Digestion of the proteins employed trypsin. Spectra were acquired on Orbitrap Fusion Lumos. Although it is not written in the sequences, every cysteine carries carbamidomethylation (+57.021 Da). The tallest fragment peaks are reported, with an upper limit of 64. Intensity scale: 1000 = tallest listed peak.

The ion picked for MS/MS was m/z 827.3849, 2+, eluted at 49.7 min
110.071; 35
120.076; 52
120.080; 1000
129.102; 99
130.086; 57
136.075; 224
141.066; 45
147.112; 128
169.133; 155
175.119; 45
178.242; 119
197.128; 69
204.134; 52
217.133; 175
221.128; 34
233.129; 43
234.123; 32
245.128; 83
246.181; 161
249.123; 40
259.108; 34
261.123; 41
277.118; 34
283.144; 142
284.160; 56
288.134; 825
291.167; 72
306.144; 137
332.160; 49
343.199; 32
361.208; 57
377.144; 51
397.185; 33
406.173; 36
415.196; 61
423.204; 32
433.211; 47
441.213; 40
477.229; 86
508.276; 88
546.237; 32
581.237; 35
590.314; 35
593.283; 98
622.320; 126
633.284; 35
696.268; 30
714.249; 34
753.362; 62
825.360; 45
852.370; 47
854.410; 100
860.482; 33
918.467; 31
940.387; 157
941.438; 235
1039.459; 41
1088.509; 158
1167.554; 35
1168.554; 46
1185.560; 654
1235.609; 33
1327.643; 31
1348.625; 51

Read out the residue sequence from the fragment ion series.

The precursor at m/z 827.3849, charge 2+, has a neutral mass of 1652.755 Da.

Stepping through the y ions from the C-terminus, beginning from water plus a proton (19.018):
y1 147.112: +128.094 = K
y2 246.181: +99.069 = V
y3 361.208: +115.027 = D
y4 508.276: +147.068 = F
y5 622.320: +114.044 = N
y6 753.362: +131.042 = M
y7 854.410: +101.048 = T
y8 941.438: +87.028 = S
y9 1088.509: +147.071 = F
y10 1185.560: +97.051 = P
y11 1348.625: +163.065 = Y
Whole peptide (MH+) minus the last y ion: 305.14 = an unresolved gap

Result: (305.14 Da)YPFSTMNFDVK, incomplete where a mass is shown.

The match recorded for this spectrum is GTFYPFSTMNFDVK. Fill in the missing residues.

305.14 = GTF (calculated 305.138)
Calculated mass 1652.754 Da; observed 1652.755 Da.

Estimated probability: 0.99
Peak identities: 120.080 = imm(F), 129.102 = y1-H2O, 130.086 = y1-NH3, 136.075 = imm(Y), 141.066 = b2-H2O, 147.112 = y1, 217.133 = internal PF-CO, 221.128 = internal TF-CO, 233.129 = internal YP-CO, 245.128 = internal PF, 246.181 = y2, 249.123 = internal TF, 261.123 = internal YP, 288.134 = b3-H2O, 306.144 = b3, 332.160 = internal PFS, 343.199 = y3-H2O, 361.208 = y3, 377.144 = internal NFD, 433.211 = internal PFST, 508.276 = y4, 593.283 = y10++, 622.320 = y5, 753.362 = y6, 854.410 = y7, 941.438 = y8, 1088.509 = y9, 1167.554 = y10-H2O, 1168.554 = y10-H2O M+1, 1185.560 = y10, 1348.625 = y11